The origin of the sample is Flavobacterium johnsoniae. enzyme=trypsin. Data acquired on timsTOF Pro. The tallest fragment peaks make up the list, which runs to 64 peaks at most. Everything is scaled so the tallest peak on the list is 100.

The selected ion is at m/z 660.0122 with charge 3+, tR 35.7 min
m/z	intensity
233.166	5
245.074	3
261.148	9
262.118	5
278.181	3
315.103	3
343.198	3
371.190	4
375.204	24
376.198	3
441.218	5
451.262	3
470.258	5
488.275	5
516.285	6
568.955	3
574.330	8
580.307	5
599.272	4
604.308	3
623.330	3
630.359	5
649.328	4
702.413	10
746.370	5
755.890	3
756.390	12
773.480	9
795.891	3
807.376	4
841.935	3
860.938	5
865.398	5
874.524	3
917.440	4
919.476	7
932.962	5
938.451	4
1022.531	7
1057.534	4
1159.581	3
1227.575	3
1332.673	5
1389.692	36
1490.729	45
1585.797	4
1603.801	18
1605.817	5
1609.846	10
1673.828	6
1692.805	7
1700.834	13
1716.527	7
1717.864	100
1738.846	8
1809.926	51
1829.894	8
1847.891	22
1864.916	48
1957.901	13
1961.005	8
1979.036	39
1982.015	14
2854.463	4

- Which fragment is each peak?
  233.166 [a2]; 262.118 [internal-FN]; 343.198 [y6-NH3²⁺]; 375.204 [b3]; 574.330 [y5]; 623.330 [y11²⁺]; 702.413 [y6]; 932.962 [y17²⁺]; 1332.673 [y12]; 1389.692 [y13]; 1490.729 [y14]; 1585.797 [y15-H2O]; 1603.801 [y15]; 1700.834 [b16-NH3]; 1717.864 [b16]; 1847.891 [y17-NH3]; 1864.916 [y17]

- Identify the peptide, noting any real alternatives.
  IFNLTGSDEEVAKEAINK
How sure: 99%
Also possible: none close
Looks chimeric with: GIAEVITHHYTQNIDLR (3+), giving 371.190 [b4]; 470.258 [b5]; 630.359 [y5]; 1022.531 [y8]; 1159.581 [y9]; 1609.846 [y13]; 1809.926 [y15]